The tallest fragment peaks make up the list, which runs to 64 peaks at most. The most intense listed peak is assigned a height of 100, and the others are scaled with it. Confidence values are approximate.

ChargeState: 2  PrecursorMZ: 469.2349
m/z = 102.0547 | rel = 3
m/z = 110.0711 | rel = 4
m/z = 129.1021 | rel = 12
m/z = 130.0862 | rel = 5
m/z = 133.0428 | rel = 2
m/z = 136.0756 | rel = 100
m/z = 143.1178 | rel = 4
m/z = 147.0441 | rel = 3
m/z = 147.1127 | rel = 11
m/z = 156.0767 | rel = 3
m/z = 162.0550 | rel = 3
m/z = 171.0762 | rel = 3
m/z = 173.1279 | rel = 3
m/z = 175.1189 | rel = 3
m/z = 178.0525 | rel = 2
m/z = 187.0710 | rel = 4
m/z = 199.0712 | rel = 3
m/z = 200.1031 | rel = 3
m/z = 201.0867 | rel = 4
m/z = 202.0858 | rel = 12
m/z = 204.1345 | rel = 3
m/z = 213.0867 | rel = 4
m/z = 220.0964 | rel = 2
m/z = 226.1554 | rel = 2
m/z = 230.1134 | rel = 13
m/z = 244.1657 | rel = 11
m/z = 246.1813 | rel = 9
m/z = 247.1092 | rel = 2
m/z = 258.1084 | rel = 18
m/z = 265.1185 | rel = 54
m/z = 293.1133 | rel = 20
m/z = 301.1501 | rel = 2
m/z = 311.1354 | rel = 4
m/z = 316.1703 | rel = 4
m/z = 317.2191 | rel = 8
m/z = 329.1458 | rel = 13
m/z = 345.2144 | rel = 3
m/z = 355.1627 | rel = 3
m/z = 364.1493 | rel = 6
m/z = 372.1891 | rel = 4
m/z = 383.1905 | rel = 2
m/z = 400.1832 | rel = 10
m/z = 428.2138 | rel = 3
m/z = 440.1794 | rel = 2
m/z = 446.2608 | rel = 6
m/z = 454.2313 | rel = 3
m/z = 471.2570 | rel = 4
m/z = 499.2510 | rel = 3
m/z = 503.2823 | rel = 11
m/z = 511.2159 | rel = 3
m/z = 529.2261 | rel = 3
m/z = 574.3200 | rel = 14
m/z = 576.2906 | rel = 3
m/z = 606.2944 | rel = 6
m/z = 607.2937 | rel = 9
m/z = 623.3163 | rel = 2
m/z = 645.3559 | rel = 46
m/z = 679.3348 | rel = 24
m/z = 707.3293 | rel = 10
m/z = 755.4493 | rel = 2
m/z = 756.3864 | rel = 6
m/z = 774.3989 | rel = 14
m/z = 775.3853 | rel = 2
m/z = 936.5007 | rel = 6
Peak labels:
147.1127: y1 +K
246.1813: y2 +V
317.2191: y3 +A
446.2608: y4 +E
503.2823: y5 +G
574.3200: y6 +A
645.3559: y7 +A
774.3989: y8 +E
293.1133: b2 +YE
364.1493: b3 +A
129.1021: y1-18
130.0862: y1-17
756.3864: y8-18
265.1185: a2
187.0710: int. GE
200.1031: int. AAG
201.0867: int. EA
258.1084: int. AGE
329.1458: int. EAAG
102.0547: imm E
136.0756: imm Y
Peptide call: YEAAGEAVK, probability 0.99
Modifications: none
Molecular formula: C41H64N10O15
Bond coverage: 8 of 8
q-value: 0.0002
From protein: NF-kappa-B-repressing factor (Nkrf, Q8BY02)
Location: 501-509
Organism: Mus musculus
Precursor neutral mass: 936.455 Da
Residues the ladder does not order: none

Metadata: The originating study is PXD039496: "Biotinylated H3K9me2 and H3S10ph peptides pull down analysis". Sample source (organism): Mus musculus. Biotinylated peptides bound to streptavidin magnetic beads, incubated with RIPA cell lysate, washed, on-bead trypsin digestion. Sample conditions: strain: EGFP-SSC cell line; material: spermatogonial stem cell lysate; treatment: H3K9me2 peptide bait; time: 48 h differentiation co-culture; extract: biotin-streptavidin peptide pull-down, on-bead digest. Proteolytic enzyme: trypsin. Measured on Orbitrap Fusion Lumos. The peak lists were processed by MaxQuant, which moves fragments of known charge to their 1+ m/z.